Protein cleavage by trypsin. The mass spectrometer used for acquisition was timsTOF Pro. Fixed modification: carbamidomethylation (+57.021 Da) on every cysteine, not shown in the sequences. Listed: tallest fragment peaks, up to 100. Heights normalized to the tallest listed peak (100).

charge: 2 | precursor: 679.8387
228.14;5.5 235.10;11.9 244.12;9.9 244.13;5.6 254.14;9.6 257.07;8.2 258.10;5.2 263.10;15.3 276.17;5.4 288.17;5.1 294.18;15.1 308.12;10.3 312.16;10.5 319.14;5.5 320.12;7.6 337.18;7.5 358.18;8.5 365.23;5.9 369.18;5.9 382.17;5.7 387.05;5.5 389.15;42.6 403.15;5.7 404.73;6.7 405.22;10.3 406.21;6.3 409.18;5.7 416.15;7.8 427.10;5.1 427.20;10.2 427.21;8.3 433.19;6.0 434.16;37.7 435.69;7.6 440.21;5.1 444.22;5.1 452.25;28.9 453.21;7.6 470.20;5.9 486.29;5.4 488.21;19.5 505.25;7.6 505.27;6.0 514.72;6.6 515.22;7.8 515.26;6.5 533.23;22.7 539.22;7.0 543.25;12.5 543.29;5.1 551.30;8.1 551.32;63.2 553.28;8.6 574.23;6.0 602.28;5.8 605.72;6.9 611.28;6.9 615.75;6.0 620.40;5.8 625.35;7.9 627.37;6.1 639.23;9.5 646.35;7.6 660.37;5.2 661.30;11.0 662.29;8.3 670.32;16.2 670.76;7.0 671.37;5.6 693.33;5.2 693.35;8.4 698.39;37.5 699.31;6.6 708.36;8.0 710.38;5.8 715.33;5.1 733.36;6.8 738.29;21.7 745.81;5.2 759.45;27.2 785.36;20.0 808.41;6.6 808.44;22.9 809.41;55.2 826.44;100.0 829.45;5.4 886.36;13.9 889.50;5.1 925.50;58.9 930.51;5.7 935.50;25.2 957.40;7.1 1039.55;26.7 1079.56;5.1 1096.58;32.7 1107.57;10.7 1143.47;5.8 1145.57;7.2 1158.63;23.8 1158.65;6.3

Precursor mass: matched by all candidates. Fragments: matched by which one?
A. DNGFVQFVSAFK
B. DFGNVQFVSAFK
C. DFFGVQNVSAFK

B fits best. The b and y ions that match come to 9 for A, 13 for B and 5 for C.

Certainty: firm, 99%
Peak labels:
a2	235.10
b2	263.10
y2-18	276.17
y2	294.18
b3	320.12
y7-17^2	405.22
b4-18	416.15
b4	434.16
y4	452.25
b5-18	515.22
b5	533.23
y5	551.32
b6	661.30
y6	698.39
y7-18	808.44
y7-17	809.41
y7	826.44
y8	925.50
y9	1039.55
y10-17	1079.56
y10	1096.58